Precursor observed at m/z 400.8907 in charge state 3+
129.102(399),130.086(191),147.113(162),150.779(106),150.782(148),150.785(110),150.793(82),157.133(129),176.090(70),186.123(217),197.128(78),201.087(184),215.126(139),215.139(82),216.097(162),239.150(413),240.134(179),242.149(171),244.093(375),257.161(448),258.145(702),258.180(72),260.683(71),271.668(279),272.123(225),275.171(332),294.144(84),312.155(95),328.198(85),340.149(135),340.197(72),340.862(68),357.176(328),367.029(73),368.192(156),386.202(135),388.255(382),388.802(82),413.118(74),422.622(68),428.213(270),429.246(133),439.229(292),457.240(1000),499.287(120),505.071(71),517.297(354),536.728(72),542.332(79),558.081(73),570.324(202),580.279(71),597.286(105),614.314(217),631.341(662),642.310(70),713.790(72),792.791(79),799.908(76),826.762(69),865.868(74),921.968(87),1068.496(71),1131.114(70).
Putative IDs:
1. GKAEAINEIQK: 0.99
PTMs: none
Molecular formula: C51H89N15O18
Monoisotopic mass: 1199.6510 Da
Bonds covered: 9 of 10
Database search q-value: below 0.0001
Residues whose order the peaks leave open: G1-K2
Ion assignments:
mz,ion
147.113,y1 +K
275.171,y2 +Q
388.255,y3 +I
517.297,y4 +E
631.341,y5 +N
186.123,b2 +GK
257.161,b3 +A
386.202,b4 +E
457.240,b5 +A
570.324,b6 +I
129.102,y1-H2O
130.086,y1-NH3
258.145,y2-NH3
499.287,y4-H2O
614.314,y5-NH3
239.150,b3-H2O
240.134,b3-NH3
368.192,b4-H2O
439.229,b5-H2O
429.246,a5
542.332,a6
201.087,internal AE
216.097,internal NE-CO
242.149,internal IQ
244.093,internal NE
272.123,internal AEA
357.176,internal INE
428.213,internal EAIN

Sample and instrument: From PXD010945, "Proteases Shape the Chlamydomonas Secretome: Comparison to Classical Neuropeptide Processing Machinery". The sample was obtained from Chlamydomonas reinhardtii. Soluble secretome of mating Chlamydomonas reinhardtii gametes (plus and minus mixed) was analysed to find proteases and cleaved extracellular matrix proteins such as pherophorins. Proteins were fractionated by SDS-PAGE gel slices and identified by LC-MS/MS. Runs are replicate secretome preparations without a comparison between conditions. Recorded for this sample: material: soluble secretome of mating gametes; extract: SDS-PAGE gel slice, tryptic digest. Cleavage enzyme: trypsin. Which instrument? Orbitrap Fusion.